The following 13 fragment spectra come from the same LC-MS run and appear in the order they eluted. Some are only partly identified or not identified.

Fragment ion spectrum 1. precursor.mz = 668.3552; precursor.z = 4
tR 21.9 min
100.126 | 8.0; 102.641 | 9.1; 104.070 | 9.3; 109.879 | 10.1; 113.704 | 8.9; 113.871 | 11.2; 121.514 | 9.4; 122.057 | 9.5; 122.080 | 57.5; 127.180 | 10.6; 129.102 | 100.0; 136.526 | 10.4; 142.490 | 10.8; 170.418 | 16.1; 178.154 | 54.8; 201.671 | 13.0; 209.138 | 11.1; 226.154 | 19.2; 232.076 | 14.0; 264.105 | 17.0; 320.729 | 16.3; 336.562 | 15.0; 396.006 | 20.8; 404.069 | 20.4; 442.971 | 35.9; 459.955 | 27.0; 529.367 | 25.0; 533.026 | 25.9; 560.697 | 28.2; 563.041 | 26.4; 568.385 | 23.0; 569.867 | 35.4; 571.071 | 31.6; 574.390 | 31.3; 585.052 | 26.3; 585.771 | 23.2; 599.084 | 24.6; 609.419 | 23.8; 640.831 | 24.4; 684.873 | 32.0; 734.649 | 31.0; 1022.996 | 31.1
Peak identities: -
Best match: unidentified

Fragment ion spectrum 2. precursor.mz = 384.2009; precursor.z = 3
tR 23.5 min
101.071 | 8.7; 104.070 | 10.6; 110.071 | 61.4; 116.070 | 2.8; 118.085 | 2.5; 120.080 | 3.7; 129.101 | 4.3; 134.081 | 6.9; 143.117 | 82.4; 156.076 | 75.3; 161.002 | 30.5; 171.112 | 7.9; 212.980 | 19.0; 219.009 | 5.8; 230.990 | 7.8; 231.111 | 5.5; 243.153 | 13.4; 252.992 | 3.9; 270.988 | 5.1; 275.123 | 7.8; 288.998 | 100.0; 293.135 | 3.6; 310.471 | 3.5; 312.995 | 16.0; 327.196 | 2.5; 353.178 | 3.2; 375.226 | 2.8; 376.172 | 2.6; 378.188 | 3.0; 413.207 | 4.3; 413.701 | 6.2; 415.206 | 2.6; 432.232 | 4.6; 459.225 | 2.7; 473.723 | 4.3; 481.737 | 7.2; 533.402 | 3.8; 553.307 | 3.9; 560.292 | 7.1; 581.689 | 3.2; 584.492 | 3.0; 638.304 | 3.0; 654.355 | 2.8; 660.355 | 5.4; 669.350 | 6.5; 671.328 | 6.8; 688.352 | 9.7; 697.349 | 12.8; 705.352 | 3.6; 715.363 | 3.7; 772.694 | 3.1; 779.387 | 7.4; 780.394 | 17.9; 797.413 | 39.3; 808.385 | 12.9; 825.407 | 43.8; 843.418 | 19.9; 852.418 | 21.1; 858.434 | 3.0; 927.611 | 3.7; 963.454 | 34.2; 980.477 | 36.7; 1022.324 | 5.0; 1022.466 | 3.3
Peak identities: -
Best match: unknown

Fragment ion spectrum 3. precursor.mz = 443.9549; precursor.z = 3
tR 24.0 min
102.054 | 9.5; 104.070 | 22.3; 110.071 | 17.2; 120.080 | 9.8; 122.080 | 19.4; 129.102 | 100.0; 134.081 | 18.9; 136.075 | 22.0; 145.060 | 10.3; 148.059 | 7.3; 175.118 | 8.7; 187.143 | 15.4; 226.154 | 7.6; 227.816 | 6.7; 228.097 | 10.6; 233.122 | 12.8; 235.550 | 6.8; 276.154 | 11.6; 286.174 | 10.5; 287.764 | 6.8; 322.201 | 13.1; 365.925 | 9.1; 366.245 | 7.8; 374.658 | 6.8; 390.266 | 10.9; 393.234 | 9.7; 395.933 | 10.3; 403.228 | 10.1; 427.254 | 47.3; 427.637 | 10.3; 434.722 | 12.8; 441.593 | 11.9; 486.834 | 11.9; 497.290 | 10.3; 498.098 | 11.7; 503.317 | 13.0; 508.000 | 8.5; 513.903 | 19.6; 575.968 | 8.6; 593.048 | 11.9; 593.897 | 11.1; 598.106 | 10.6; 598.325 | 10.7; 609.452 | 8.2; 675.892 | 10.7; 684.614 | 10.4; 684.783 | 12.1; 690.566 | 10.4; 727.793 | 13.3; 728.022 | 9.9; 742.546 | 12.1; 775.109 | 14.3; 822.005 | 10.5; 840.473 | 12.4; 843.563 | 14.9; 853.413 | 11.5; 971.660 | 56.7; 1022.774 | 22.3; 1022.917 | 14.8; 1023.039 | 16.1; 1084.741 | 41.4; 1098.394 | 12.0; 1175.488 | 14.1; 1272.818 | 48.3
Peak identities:
102.054 → immonium E
145.060 → b2
148.059 → y1
228.097 → b3-H2O
276.154 → y2
395.933 → y10+++
503.317 → y4
843.563 → y7
971.660 → y8
1084.741 → y9
1272.818 → y11
Best match: GSTIKIVKVKKE
Match confidence: high, 95%

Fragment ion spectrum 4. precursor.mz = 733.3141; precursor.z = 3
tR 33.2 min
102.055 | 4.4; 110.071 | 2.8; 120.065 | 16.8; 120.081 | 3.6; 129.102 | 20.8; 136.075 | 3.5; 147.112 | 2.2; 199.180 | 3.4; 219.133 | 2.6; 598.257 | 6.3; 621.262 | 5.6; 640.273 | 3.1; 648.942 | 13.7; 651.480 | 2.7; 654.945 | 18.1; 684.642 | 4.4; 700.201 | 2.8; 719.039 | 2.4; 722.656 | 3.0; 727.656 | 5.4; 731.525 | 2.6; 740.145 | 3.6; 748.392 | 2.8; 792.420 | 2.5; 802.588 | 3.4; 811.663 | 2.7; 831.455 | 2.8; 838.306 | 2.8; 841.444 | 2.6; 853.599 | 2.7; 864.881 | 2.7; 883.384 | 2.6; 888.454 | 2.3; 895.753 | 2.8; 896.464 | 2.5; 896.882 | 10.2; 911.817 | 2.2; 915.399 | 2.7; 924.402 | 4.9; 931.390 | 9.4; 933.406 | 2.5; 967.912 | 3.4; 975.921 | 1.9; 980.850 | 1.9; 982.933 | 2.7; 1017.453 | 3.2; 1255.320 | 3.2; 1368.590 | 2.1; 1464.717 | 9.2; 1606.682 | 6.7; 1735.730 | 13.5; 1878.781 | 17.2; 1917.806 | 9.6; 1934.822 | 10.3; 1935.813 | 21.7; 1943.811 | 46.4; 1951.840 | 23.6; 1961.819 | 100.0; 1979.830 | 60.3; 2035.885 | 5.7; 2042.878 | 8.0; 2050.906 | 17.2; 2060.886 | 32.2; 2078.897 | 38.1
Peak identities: -
Best match: no peptide assigned

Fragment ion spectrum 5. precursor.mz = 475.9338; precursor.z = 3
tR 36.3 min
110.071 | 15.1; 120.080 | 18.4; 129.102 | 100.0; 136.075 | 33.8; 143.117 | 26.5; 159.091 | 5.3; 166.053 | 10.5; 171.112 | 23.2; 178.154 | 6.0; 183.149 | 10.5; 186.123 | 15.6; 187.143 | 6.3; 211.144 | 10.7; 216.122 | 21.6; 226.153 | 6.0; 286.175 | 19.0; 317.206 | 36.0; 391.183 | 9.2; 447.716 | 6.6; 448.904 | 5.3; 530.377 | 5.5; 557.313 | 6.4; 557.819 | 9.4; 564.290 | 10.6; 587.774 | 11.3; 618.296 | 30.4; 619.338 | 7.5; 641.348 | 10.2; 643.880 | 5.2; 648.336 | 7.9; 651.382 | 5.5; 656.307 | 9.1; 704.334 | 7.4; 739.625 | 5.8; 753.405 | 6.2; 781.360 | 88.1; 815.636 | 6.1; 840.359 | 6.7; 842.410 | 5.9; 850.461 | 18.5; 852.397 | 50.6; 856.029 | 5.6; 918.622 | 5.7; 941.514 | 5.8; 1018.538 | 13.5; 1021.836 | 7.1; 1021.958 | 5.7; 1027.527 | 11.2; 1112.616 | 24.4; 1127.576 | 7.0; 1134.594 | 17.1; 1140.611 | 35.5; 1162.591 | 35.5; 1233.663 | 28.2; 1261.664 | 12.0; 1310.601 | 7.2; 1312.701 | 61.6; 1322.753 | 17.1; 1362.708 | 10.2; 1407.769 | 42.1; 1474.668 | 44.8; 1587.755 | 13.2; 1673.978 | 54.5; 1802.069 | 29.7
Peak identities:
110.071 → immonium H
120.080 → immonium F
143.117 → a2
171.112 → b2
286.175 → y3
564.290 → y10++
619.338 → b11++
648.336 → y6-NH3
1112.616 → a10
1127.576 → y10
1140.611 → b10
1312.701 → y12
Best match: IGKFDLSKNHPLG
Match confidence: low, 60%

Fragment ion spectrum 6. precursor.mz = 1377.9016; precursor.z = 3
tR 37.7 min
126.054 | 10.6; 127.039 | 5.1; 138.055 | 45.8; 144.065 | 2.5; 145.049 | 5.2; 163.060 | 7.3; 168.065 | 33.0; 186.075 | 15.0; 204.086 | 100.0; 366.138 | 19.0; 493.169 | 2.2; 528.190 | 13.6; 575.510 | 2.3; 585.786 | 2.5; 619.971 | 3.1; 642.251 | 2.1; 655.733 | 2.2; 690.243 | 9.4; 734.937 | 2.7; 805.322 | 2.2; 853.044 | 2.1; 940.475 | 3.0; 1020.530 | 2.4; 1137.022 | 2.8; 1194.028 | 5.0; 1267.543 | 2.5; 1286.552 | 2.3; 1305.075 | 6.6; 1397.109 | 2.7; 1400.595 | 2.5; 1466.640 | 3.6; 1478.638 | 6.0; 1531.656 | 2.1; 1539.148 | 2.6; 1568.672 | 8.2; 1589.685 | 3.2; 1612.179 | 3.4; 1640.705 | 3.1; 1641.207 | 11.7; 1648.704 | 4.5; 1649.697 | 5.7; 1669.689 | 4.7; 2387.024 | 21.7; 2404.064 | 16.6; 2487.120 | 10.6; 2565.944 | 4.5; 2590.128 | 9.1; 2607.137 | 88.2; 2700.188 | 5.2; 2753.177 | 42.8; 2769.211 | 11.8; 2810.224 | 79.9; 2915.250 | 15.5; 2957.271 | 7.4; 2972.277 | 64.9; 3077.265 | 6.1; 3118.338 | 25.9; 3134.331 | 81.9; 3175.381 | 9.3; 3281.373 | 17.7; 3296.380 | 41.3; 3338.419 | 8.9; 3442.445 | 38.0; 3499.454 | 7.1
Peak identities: -
Best match: unidentified

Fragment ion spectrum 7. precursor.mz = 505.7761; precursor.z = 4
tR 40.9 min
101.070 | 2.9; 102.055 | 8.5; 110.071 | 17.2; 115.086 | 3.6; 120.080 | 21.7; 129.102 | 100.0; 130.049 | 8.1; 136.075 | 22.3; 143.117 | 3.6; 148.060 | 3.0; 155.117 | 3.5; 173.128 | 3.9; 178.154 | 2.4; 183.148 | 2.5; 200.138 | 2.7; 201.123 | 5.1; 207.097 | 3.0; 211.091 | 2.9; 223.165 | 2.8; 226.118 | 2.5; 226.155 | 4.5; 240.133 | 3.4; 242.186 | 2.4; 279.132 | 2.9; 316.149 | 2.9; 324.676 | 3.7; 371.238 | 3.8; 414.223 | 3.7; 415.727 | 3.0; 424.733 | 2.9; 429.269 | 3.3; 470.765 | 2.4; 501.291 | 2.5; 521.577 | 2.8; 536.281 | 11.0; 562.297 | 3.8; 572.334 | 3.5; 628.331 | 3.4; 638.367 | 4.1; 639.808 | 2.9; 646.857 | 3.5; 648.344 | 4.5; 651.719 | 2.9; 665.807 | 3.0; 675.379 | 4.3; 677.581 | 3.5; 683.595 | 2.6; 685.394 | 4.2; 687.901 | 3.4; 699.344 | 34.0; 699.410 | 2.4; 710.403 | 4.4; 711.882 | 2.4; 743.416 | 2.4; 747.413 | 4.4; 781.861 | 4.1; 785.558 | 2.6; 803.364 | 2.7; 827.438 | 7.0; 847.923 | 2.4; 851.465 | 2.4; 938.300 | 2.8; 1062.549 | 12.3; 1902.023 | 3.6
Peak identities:
102.055 → a1
110.071 → immonium H
136.075 → immonium Y
316.149 → internal TVD
324.676 → b6-H2O++
414.223 → y6++
424.733 → b8-H2O++
470.765 → y7++
536.281 → y4
628.331 → y10++
648.344 → b6-H2O
699.344 → y5
747.413 → b7-H2O
827.438 → y6
1062.549 → b10-H2O
Best match: ETGKIHVTVDLKYYRPT
Match confidence: high, 90%

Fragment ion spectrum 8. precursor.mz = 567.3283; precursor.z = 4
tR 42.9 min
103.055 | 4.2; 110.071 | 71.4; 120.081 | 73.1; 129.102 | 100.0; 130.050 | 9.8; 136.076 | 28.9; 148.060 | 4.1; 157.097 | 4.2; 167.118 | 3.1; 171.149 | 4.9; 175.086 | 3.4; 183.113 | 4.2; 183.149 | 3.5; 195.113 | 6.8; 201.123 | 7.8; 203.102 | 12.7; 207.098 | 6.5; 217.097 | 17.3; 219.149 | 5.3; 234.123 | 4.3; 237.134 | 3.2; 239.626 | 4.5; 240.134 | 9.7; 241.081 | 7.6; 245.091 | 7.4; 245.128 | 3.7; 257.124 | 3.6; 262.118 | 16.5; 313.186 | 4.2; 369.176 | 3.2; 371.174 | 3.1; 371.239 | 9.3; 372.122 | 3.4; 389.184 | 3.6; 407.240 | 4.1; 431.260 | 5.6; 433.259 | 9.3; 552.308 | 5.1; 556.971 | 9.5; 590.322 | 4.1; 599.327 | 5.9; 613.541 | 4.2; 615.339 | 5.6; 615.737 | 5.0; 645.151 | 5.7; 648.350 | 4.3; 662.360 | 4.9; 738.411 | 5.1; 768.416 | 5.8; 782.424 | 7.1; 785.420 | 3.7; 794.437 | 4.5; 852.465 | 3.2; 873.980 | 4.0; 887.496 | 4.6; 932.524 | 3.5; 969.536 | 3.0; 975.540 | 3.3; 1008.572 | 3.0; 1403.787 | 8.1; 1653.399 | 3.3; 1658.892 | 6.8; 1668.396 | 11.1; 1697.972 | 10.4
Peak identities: -
Best match: no reliable match

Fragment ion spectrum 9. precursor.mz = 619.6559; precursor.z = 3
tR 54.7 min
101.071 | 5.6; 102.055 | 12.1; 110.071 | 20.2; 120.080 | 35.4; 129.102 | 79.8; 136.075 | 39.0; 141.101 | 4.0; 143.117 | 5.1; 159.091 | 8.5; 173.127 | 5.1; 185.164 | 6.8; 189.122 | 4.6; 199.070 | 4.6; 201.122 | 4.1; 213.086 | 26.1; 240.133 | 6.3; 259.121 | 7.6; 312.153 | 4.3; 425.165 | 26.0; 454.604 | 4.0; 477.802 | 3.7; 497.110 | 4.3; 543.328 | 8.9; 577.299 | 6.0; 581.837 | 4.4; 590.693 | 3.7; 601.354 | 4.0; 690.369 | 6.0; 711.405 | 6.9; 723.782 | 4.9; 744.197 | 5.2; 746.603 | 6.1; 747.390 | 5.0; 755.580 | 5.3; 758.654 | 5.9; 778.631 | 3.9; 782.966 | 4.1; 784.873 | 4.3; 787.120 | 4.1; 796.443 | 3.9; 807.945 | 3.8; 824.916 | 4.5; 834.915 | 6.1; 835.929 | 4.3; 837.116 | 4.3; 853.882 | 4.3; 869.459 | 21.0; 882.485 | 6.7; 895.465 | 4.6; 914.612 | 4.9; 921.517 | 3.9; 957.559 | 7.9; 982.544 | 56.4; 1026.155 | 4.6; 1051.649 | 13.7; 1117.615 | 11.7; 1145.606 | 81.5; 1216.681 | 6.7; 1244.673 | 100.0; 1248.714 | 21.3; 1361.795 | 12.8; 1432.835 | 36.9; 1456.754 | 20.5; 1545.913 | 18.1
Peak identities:
102.055 → immonium E
110.071 → immonium H
136.075 → immonium Y
189.122 → y2
213.086 → internal PD
312.153 → internal VPD
425.165 → internal PDPD
834.915 → b14++
869.459 → b7
982.544 → b8
1117.615 → a9
1145.606 → b9
1216.681 → a10
1244.673 → b10
1456.754 → b12
Best match: IEGRHIYIYVPDPDVA
Match confidence: high, 90%

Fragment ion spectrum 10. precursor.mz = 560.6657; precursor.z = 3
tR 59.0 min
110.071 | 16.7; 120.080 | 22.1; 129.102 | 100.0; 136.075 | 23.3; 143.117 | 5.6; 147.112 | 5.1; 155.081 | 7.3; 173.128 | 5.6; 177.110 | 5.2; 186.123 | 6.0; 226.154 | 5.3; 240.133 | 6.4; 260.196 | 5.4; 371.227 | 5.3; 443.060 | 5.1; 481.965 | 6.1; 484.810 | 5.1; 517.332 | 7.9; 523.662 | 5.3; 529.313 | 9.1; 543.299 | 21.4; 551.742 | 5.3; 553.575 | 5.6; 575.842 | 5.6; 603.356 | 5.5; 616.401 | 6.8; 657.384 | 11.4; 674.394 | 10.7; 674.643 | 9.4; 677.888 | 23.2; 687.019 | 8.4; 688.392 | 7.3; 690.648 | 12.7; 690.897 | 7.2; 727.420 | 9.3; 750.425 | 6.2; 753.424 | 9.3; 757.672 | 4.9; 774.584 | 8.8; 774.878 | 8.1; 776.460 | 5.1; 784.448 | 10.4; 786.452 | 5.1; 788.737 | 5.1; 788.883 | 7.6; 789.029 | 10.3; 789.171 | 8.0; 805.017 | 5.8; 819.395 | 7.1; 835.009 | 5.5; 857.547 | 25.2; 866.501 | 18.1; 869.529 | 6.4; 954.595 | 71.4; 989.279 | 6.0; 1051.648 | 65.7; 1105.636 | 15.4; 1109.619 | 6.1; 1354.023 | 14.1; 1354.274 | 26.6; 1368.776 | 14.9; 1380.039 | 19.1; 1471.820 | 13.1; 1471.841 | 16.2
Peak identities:
110.071 → immonium H
120.080 → immonium F
129.102 → y1-H2O
147.112 → y1
177.110 → b3-H2O++
260.196 → y2
371.227 → b3
517.332 → y5
Best match: KLENFPIHAITGVLK
Match confidence: low, 60%

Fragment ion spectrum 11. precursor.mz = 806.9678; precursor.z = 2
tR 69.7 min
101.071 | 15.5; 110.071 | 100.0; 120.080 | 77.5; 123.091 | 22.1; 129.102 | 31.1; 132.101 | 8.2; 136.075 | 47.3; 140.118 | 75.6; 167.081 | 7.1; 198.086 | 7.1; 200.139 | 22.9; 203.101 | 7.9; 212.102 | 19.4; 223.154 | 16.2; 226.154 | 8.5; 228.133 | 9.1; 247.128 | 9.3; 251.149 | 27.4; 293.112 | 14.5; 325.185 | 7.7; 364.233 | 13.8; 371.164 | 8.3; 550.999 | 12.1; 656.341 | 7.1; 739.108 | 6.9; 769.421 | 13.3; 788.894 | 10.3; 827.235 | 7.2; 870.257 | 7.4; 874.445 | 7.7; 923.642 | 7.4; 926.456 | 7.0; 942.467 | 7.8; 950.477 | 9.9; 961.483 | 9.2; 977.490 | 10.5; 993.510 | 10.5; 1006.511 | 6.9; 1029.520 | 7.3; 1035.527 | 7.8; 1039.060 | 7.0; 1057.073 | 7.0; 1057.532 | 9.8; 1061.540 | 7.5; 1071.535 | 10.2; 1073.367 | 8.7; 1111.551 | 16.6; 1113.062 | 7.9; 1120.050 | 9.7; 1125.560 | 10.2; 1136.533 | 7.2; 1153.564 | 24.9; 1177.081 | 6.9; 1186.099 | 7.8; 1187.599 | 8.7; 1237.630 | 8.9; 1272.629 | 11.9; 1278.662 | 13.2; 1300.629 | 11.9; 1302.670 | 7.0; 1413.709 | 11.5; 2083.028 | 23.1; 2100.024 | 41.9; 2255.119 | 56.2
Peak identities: -
Best match: no confident match

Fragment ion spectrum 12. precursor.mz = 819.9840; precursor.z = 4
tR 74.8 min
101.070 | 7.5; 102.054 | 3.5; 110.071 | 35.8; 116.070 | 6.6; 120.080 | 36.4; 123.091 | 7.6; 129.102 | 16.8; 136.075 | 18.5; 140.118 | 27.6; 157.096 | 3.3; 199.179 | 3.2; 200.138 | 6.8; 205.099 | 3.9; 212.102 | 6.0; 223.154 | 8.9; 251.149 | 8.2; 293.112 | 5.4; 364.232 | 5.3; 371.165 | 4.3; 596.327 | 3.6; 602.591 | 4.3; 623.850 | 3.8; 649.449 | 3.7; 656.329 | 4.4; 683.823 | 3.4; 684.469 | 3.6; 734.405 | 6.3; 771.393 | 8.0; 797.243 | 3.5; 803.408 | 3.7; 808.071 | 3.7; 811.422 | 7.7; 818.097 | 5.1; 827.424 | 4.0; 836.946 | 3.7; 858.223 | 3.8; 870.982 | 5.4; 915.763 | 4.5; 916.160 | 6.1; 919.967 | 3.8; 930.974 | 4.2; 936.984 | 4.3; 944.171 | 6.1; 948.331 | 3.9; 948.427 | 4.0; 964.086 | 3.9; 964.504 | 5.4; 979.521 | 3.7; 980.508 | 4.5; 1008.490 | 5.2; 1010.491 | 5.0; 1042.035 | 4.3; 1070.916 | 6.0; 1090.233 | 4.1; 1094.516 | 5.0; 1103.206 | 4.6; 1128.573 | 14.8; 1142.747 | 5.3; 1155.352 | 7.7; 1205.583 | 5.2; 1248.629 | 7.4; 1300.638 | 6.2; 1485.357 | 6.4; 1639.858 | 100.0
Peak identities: -
Best match: unidentified

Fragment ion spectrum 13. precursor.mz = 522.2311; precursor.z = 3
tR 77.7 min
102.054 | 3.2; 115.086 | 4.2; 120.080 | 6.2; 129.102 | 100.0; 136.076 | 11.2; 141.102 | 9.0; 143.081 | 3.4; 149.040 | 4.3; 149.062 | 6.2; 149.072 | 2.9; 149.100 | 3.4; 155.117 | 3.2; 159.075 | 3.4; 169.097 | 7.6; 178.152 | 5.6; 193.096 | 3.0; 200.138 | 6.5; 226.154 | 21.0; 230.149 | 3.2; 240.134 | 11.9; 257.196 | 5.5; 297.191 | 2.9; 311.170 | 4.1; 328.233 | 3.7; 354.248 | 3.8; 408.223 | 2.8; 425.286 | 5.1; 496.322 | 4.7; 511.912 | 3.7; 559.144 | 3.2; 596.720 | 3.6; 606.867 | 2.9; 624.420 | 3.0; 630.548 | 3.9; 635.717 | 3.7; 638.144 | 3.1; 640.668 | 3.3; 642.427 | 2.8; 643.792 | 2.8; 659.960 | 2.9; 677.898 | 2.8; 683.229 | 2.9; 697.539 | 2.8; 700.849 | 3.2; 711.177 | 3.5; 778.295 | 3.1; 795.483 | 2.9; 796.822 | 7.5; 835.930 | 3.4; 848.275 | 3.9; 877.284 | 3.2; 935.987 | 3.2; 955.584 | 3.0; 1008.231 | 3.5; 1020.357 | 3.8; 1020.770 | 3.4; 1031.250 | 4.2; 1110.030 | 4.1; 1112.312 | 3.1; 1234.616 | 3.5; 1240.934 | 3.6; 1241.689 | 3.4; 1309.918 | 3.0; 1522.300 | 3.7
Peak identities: -
Best match: not identified

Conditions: Species sampled: Bos taurus. No enzymatic digestion preceded the measurement of these peptides.